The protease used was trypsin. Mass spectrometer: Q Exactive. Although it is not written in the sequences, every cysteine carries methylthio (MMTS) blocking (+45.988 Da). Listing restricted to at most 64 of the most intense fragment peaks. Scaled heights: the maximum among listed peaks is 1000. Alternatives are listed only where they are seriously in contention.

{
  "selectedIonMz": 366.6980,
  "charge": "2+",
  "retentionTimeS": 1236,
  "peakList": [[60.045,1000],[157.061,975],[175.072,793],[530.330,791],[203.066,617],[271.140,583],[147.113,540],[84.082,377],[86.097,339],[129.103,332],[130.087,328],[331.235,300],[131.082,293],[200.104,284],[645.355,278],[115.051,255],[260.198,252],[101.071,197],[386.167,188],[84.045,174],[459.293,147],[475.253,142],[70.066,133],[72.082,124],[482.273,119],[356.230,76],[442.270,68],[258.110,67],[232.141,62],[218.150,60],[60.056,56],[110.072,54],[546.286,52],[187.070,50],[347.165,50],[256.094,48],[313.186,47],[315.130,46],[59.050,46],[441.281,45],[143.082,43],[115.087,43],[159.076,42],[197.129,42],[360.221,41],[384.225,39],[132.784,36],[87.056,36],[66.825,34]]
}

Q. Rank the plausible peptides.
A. SDAQAIK
Confidence in the match: 0.99

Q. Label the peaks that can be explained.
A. [(60.045, "a1"), (84.045, "imm Q-17"), (84.082, "imm K-17"), (86.097, "imm L/I"), (101.071, "imm Q"), (129.103, "y1-18"), (130.087, "y1-17"), (147.113, "y1"), (159.076, "internal DA-28"), (175.072, "a2"), (187.070, "internal DA"), (200.104, "internal AQ"), (203.066, "b2"), (256.094, "b3-18"), (260.198, "y2"), (271.140, "internal AQA"), (313.186, "internal QAI"), (315.130, "internal DAQ"), (331.235, "y3"), (384.225, "internal AQAI"), (386.167, "internal DAQA"), (441.281, "y4-18"), (442.270, "y4-17"), (459.293, "y4"), (530.330, "y5"), (645.355, "y6")]

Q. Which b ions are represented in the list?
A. b2.

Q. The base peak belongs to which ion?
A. m/z 60.045, ion a1, the first residue (S), charge 1+, minus CO.